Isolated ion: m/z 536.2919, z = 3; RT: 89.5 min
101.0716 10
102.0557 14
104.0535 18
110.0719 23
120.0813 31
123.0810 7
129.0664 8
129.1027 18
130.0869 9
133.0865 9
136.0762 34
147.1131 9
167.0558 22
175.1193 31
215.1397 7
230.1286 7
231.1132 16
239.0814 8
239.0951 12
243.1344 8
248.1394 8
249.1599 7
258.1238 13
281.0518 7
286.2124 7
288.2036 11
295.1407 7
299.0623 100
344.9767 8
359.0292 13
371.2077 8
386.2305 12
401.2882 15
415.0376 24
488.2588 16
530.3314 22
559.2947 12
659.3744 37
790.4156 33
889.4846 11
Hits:
- QFISK[GG]VMEELLR (99%)
Elemental formula: C71H119N19O21S | Monoisotopic mass: 1605.8549 Da | Backbone bonds with an ion: 7 of 11 | Taxon: Homo sapiens | Neutral mass: 1605.854 Da
Peak identities:
ion	m/z
y5	659.3744
y6	790.4156
y1	175.1193
imm(F)	120.0813
y4	530.3314
imm(M)	104.0535
y3	401.2882
imm(E)	102.0557
b2-H2O	258.1238
y2	288.2036
y7	889.4846
a1	101.0716
a2	248.1394
b3-H2O	371.2077

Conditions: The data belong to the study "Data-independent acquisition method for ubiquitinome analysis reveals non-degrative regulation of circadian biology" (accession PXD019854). Organism of origin: Homo sapiens. The sample was digested using trypsin. Peptides were fragmented with HCD and the spectra were recorded on Q Exactive.